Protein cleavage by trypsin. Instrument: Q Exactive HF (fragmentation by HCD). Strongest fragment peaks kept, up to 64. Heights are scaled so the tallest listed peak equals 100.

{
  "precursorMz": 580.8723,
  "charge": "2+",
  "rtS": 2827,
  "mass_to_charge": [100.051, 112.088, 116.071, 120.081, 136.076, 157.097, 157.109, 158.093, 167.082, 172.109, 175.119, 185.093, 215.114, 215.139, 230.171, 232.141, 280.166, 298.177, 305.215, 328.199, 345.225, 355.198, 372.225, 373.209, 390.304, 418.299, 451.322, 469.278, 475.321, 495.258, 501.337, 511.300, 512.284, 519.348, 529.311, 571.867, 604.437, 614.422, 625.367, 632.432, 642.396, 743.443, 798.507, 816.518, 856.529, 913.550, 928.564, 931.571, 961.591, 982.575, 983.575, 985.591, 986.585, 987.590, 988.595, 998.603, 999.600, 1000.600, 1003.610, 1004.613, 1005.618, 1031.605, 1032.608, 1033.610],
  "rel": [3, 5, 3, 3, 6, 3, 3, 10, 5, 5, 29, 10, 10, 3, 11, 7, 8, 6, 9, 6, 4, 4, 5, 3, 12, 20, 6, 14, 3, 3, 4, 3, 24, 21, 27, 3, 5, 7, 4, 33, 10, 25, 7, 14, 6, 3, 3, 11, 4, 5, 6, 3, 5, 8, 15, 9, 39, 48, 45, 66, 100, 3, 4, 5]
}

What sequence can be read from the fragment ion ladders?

The precursor is at m/z 580.8723, its charge is 2+, and its neutral mass is 1159.730 Da.

y fragments, read from the C-terminus, starting with one water and one proton (19.018):
y1 175.119: +156.101 = R
y2 232.141: +57.022 = G
y3 345.225: +113.084 = L/I
y5 529.311: +184.086 = a gap that may be P + S (this step gives no order)
y6 642.396: +113.085 = L/I
y7 743.443: +101.047 = T
From the final y ion to the whole peptide (MH+): 417.29 = L/I with the terminal +304.21

b series read N-terminus first; origin at a proton (1.007):
b1 418.299: +417.292 = L/I with the terminal +304.21
b2 519.348: +101.049 = T
b3 632.432: +113.084 = L/I
b5 816.518: +184.086 = a gap that may be P + S (this step gives no order)
MH+ - H2O - last b ion: 326.21 = residues left unassigned

Reading, N- to C-terminus: [TMTpro]-LTL<184.086>LGR (unresolved stretches are given as masses). Each L may be isoleucine.

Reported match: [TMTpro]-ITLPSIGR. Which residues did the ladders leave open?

Gap 184.086 -> PS (184.085)
Total: 1159.725 Da calculated, 1159.730 Da from the precursor.

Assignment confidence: 0.99
Peak assignments: {"Imm-R-NH3": 112.088, "y1-H2O": 157.109, "y1-NH3": 158.093, "y1": 175.119, "y2-NH3": 215.114, "y2": 232.141, "int LPS-H2O": 280.166, "int LPS": 298.177, "intact tag": 305.215, "y3-NH3": 328.199, "y3": 345.225, "int PSIG": 355.198, "y7++": 372.225, "a1": 390.304, "b1": 418.299, "b2-H2O": 501.337, "y5-H2O": 511.300, "y5-NH3": 512.284, "b2": 519.348, "y5": 529.311, "p-H2O++": 571.867, "a3": 604.437, "b3-H2O": 614.422, "y6-NH3": 625.367, "b3": 632.432, "y6": 642.396, "y7": 743.443, "b5-H2O": 798.507, "b5": 816.518}